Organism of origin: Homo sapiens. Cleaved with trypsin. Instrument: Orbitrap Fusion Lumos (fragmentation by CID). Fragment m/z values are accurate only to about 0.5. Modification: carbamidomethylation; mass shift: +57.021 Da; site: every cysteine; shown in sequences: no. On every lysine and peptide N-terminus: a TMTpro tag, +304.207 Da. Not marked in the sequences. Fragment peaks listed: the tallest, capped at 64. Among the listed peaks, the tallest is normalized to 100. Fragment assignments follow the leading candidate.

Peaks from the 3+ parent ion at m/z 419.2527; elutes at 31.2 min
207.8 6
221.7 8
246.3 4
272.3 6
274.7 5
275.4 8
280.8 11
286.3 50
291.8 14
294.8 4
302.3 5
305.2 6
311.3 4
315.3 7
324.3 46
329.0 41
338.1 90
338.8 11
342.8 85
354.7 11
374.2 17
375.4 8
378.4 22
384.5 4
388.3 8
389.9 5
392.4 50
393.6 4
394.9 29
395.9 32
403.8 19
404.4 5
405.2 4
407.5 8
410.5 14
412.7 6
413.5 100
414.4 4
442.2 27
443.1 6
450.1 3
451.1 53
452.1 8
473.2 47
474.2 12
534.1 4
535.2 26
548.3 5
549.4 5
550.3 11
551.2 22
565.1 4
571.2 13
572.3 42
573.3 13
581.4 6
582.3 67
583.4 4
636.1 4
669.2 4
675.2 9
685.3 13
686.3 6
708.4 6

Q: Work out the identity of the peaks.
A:
b1++: 221.7
b2++: 286.3
b3++: 342.8
y3: 374.2
b4++: 392.4
y7++: 407.5
parent-H2O+++: 413.5
b1: 442.2
b1 13C: 443.1
y4: 473.2
y4 13C: 474.2
b2: 571.2
y5: 572.3
y5 13C: 573.3
y6: 685.3
y6 13C: 686.3

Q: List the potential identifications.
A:
  HELVVQAR - probable, 90%

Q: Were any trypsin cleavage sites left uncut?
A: Missed sites: 0.

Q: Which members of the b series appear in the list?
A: b1, b2, b3 and b4.